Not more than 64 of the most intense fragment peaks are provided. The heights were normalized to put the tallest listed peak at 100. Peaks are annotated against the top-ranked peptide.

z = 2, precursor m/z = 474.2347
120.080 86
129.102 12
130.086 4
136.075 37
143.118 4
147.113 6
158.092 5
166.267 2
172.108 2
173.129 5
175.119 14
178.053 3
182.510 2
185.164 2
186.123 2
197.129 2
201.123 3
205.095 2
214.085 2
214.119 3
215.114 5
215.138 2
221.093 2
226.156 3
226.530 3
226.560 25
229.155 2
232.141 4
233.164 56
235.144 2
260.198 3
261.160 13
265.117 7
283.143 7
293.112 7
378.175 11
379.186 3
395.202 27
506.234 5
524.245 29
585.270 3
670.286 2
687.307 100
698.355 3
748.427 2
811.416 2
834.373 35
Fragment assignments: 175.119 = y1, 232.141 = y2, 395.202 = y3, 524.245 = y4, 687.307 = y5, 834.373 = y6, 261.160 = b2, 158.092 = y1-NH3, 215.114 = y2-NH3, 378.175 = y3-NH3, 506.234 = y4-H2O, 670.286 = y5-NH3, 233.164 = a2, 221.093 = internal YG, 265.117 = internal YE-CO, 293.112 = internal YE, 120.080 = imm. F, 136.075 = imm. Y
Best match: LFYEYGR (confident)
Modifications: none; Error: -0.0 ppm; Share of listed intensity explained: 79%; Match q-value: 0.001; Residues the ladder does not order: none

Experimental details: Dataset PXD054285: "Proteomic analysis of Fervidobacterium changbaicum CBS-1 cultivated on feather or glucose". In terms of species, the sample is from Fervidobacterium changbaicum. Bead-beating protein extraction, short SDS-PAGE migration, single band excision, cysteine alkylation, trypsin digestion; Exploris 480 data-dependent acquisition, label-free spectral counting. Experimental condition: strain: CBS-1; genome: CP026721. The digesting enzyme was trypsin. Data acquired on Orbitrap Exploris 480.